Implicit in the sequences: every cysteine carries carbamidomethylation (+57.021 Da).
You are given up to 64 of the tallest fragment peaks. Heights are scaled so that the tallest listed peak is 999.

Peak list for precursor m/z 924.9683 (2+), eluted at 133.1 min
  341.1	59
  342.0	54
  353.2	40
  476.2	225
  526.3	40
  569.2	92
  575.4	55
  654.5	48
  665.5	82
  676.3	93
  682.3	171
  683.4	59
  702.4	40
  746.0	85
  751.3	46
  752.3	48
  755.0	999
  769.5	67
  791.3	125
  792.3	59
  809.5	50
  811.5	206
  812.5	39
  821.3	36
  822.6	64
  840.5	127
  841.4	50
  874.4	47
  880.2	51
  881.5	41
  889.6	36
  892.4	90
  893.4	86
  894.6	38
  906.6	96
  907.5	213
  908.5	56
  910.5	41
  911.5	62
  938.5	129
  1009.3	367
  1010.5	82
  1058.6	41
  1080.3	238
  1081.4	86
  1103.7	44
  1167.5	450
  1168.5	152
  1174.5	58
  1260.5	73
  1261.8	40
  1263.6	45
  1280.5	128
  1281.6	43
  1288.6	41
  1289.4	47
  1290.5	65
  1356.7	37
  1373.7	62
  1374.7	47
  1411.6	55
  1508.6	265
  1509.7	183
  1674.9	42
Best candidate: LNIPMLSAAM(ox)DTVTEAR
P(correct): 0.99
Modified residues: oxidation on M10 | Theoretical neutral mass: 1847.9121 Da | Precursor error: +5.4 ppm | Protein match: Inosine-5'-monophosphate dehydrogenase (guaB, P0ADG8) | Species: Escherichia coli | Measured neutral mass: 1847.922 Da
Explained peaks:
  341.1	59 [b3]
  342.0	54 [unassigned]
  353.2	40 [unassigned]
  476.2	225 [y4]
  526.3	40 [unassigned]
  569.2	92 [b5]
  575.4	55 [unassigned]
  654.5	48 [a6]
  665.5	82 [b6-17]
  676.3	93 [y6]
  682.3	171 [b6]
  683.4	59 [b6 isotope]
  702.4	40 [unassigned]
  746.0	85 [y14-18^2+]
  751.3	46 [b7-18]
  752.3	48 [b7-17]
  755.0	999 [y14^2+]
  769.5	67 [b7]
  791.3	125 [y7]
  792.3	59 [y7 isotope]
  809.5	50 [unassigned]
  811.5	206 [y15^2+]
  812.5	39 [unassigned]
  821.3	36 [unassigned]
  822.6	64 [unassigned]
  840.5	127 [b8]
  841.4	50 [b8 isotope]
  874.4	47 [unassigned]
  880.2	51 [unassigned]
  881.5	41 [unassigned]
  889.6	36 [unassigned]
  892.4	90 [unassigned]
  893.4	86 [unassigned]
  894.6	38 [unassigned]
  906.6	96 [unassigned]
  907.5	213 [unassigned]
  908.5	56 [unassigned]
  910.5	41 [unassigned]
  911.5	62 [b9]
  938.5	129 [y8]
  1009.3	367 [y9]
  1010.5	82 [y9 isotope]
  1058.6	41 [b10]
  1080.3	238 [y10]
  1081.4	86 [y10 isotope]
  1103.7	44 [unassigned]
  1167.5	450 [y11]
  1168.5	152 [y11 isotope]
  1174.5	58 [unassigned]
  1260.5	73 [unassigned]
  1261.8	40 [unassigned]
  1263.6	45 [y12-17]
  1280.5	128 [y12]
  1281.6	43 [y12 isotope]
  1288.6	41 [unassigned]
  1289.4	47 [unassigned]
  1290.5	65 [unassigned]
  1356.7	37 [b13-17]
  1373.7	62 [b13]
  1374.7	47 [b13 isotope]
  1411.6	55 [y13]
  1508.6	265 [y14]
  1509.7	183 [y14 isotope]
  1674.9	42 [b16]

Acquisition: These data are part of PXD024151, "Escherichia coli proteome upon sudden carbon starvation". Source species: Escherichia coli. The sample: material: cells. The proteins were cleaved with trypsin. Instrument: LTQ Orbitrap Elite (fragmentation by CID). The fragment scans are low resolution (about ±0.5 m/z).